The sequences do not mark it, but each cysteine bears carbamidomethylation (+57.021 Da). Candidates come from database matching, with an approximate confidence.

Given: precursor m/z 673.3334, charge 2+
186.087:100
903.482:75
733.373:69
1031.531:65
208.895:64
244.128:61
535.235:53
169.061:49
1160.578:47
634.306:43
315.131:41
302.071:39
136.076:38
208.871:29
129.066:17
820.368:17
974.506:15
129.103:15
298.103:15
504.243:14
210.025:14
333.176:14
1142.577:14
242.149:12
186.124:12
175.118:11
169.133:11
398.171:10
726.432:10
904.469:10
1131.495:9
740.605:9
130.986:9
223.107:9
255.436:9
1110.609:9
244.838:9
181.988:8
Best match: GQEGAGIVVSDGEK (confidence 99%)
PTMs: none
Chemical formula: C55H92N16O23
Monoisotopic mass: 1344.6521 Da
Precursor error: +0.1 ppm
Species: Liquorilactobacillus hordei
Neutral mass: 1344.652 Da
Peak labels:
- internal GA, 129.07
- y1-H2O, 129.10
- b2-NH3, 169.06
- b2, 186.09
- internal AGI, 242.15
- b3-NH3, 298.10
- b3, 315.13
- y3, 333.18
- y5, 535.24
- y6, 634.31
- y7, 733.37
- y9, 903.48
- y10, 974.51
- y11, 1031.53
- y12-H2O, 1142.58
- y12, 1160.58

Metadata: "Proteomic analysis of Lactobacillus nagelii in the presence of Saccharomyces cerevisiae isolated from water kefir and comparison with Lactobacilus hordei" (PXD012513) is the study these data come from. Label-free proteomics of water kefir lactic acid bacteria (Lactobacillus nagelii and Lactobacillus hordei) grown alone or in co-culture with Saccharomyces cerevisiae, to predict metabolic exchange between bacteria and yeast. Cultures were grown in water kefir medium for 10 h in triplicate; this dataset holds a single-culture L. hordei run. The sample: organism: Liquorilactobacillus hordei; strain: TMW 1.1822; material: whole culture cells; treatment: none (single culture); time: 10 hour; medium: water kefir medium. The peptides result from digestion with trypsin. How were the spectra acquired? On Q Exactive HF, using HCD.